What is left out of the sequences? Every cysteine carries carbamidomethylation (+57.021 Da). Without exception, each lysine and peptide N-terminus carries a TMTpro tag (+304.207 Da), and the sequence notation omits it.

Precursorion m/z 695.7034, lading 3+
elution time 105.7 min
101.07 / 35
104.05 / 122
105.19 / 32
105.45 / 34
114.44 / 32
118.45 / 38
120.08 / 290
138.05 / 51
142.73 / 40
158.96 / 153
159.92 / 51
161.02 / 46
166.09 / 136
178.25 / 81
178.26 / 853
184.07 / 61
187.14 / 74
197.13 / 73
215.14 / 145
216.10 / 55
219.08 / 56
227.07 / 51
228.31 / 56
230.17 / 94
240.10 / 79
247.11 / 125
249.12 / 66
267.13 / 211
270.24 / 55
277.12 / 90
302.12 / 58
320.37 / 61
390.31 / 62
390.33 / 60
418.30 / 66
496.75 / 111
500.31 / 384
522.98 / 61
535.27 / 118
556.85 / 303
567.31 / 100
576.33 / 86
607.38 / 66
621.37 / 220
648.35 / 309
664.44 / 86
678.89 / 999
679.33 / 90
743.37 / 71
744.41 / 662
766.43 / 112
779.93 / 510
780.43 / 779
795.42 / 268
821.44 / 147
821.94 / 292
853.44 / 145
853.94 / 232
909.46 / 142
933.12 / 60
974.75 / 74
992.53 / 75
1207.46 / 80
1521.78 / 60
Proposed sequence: FDKIEDMAM(ox)LTF (confident)
PTMs: oxidation on M9
Formula: C82[13C]14H151N15[15N]4O27S2
Theoretical neutral mass: 2084.0819 Da
Bonds covered: 10 of 11
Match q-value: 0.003
Neutral mass: 2084.088 Da
Termini: one end was not made by the enzyme
Residues whose order the peaks leave open: F1-D2
Annotated peaks:
101.07 / 35 none
104.05 / 122 imm(M)
105.19 / 32 none
105.45 / 34 none
114.44 / 32 none
118.45 / 38 none
120.08 / 290 imm(F)
138.05 / 51 none
142.73 / 40 none
158.96 / 153 none
159.92 / 51 none
161.02 / 46 none
166.09 / 136 y1
178.25 / 81 none
178.26 / 853 none
184.07 / 61 none
187.14 / 74 int(LT-CO)
197.13 / 73 int(LT-H2O)
215.14 / 145 int(LT)
216.10 / 55 none
219.08 / 56 int(AM(ox))
227.07 / 51 none
228.31 / 56 none
230.17 / 94 none
240.10 / 79 none
247.11 / 125 none
249.12 / 66 y2-H2O
267.13 / 211 y2
270.24 / 55 none
277.12 / 90 none
302.12 / 58 none
320.37 / 61 none
390.31 / 62 none
390.33 / 60 none
418.30 / 66 none
496.75 / 111 none
500.31 / 384 b3++
522.98 / 61 none
535.27 / 118 none
556.85 / 303 b4++
567.31 / 100 b2
576.33 / 86 none
607.38 / 66 none
621.37 / 220 b5++
648.35 / 309 none
664.44 / 86 none
678.89 / 999 b6++
679.33 / 90 none
743.37 / 71 none
744.41 / 662 b7++
766.43 / 112 none
779.93 / 510 b8++
780.43 / 779 b8++ M+1
795.42 / 268 none
821.44 / 147 none
821.94 / 292 none
853.44 / 145 b9++
853.94 / 232 b9++ M+1
909.46 / 142 none
933.12 / 60 none
974.75 / 74 none
992.53 / 75 none
1207.46 / 80 none
1521.78 / 60 none

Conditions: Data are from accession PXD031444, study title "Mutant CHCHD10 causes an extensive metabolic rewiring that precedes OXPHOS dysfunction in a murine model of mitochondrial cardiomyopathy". Biological source: Mus musculus. Digestion of the proteins employed trypsin. Fragmentation: HCD; instrument: Orbitrap Fusion Lumos.